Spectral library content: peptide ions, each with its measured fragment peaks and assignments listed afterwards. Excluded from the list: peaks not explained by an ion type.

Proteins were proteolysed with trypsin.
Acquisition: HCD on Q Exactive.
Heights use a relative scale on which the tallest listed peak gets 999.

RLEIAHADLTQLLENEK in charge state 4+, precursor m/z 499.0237
101.072|167 [immonium Q]
102.055|23 [immonium E]
110.072|71 [immonium H]
129.103|46 [y1-H2O]
130.086|21 [y1-NH3]
147.113|70 [y1]
197.130|41 [int(LT-H2O)]
199.180|25 [int(LL-CO)]
215.139|20 [int(LT)]
226.082|31 [int(EN-H2O)]
227.176|22 [int(LL)]
243.134|36 [int(LE)]
244.093|50 [int(EN)]
258.145|57 [y2-H2O]
276.157|56 [y2]
316.666|48 [y5 2+]
324.131|19 [int(HAD)]
357.177|25 [int(LEN)]
360.712|141 [b6 2+]
390.199|156 [y3]
396.231|91 [b7 2+]
399.236|28 [b3]
428.234|29 [y7-H2O 2+]
453.744|999 [b8 2+]
486.221|25 [int(LENE)]
501.230|142 [y4-H2O]
510.286|356 [b9 2+]
512.319|37 [b4]
519.242|362 [y4]
551.805|656 [b10-H2O 2+]
560.812|215 [b10 2+]
583.357|97 [b5]
615.834|151 [b11-H2O 2+]
624.839|238 [b11 2+]
632.325|484 [y5]
672.865|21 [b12-NH3 2+]
681.382|26 [b12 2+]
720.417|72 [b6]
745.411|208 [y6]
791.449|29 [b7]
856.443|63 [y7-NH3]
906.484|40 [b8]
Conf.: 99%

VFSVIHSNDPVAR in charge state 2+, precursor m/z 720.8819
219.149|55 [a2]
247.145|61 [b2]
316.166|84 [b3-H2O]
334.177|93 [b3]
415.231|999 [b4-H2O]
442.279|291 [y4]
448.222|110 [y8 2+]
528.314|292 [b5-H2O]
597.818|63 [y11 2+]
671.354|89 [y6]
758.380|175 [y7]
895.438|229 [y8]
981.488|93 [b9-H2O]
999.496|143 [b9]
1008.524|109 [y9]
Conf.: 99%

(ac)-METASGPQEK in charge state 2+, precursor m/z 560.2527
101.071|53 [immonium Q]
102.055|398 [immonium E]
104.053|223 [immonium M]
129.103|91 [y1-H2O]
130.087|85 [y1-NH3]
131.082|41 [int(AS-CO)]
145.097|77 [int(TA-CO)]
146.064|466 [a1]
147.113|132 [y1]
155.082|51 [int(GP)]
159.077|58 [int(AS)]
173.092|80 [int(TA)]
174.059|530 [b1]
203.103|83 [int(ET-CO)]
213.087|268 [int(ET-H2O)]
226.119|115 [int(PQ)]
231.097|63 [int(ET)]
258.145|83 [y2-H2O]
276.155|104 [y2]
283.141|43 [int(GPQ)]
303.101|276 [b2]
355.162|67 [int(PQE)]
370.174|57 [int(SGPQ)]
386.139|464 [b3-H2O]
404.150|111 [b3]
412.183|60 [int(GPQE)]
457.177|234 [b4-H2O]
501.268|296 [y4]
558.289|539 [y5]
627.308|66 [y6-H2O]
645.321|999 [y6]
698.354|60 [y7-H2O]
716.358|527 [y7]
799.397|40 [y8-H2O]
817.407|483 [y8]
928.439|140 [y9-H2O]
946.450|205 [y9]
Conf.: 99%